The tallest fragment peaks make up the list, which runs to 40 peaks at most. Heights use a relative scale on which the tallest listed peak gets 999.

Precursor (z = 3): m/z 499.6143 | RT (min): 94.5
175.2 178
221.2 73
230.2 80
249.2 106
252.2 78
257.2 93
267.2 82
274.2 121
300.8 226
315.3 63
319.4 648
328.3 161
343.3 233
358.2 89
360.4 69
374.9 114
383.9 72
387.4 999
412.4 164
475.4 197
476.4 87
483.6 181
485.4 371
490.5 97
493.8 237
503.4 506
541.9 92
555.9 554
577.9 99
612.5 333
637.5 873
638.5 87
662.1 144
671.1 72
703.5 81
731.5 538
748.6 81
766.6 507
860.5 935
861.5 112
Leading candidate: (+229.16)-IC(+57.02)PMEHILVR (99%)
Mods: a TMT 6/10/11-plex tag on the N-terminus and carbamidomethylation on C2; Monoisotopic mass: 1495.8206 Da; Share of listed intensity explained: 86%; Bond coverage: 8 of 9; From protein: Condensin-2 complex subunit G2 (NCAPG2, Q86XI2); Protein positions: 497-506; Order taken from the database: H6-I7
Matched peaks:
y3: 387.4
b5: 860.5
y5: 637.5
y5^2: 319.4
b7^2: 555.9
b4: 731.5
y6: 766.6
b2: 503.4
b2-H2O: 485.4
b8^2: 612.5
parent-H2O^3: 493.8
b1: 343.3
b3^2: 300.8
a2: 475.4
y1: 175.2
b9^2: 662.1
y2: 274.2
y6-H2O^2: 374.9
b5 M+1: 861.5
y9^2: 577.9
b6-H2O^2: 490.5
y2-NH3: 257.2
y5 M+1: 638.5
b2^2: 252.2
y6^2: 383.9
a1: 315.3

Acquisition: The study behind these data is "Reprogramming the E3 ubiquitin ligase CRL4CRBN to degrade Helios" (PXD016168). The sample was sourced from Homo sapiens. The study develops small-molecule molecular glues that reprogram the CRL4-CRBN E3 ligase to degrade the Treg transcription factor Helios. Global proteomics in Jurkat cells treated with DMSO (triplicate) or 1 µM of compound ALV1 or ALV2 for 4 hours assesses degradation selectivity, with all conditions multiplexed in one TMT 11-plex pool analysed as 24 fractions. Sample conditions: run type: fraction series; strain: Jurkat; material: cells; health: T-cell acute lymphoblastic leukemia cell line; time: 4 hours; tmt channels: vehicle (DMSO) x3, ALV1 1 µM, ALV2 1 µM; fraction: 18. Cleaved with trypsin. MS2 spectra: CID, acquired on Orbitrap Fusion Lumos. The fragment scans are low resolution (about ±0.5 m/z).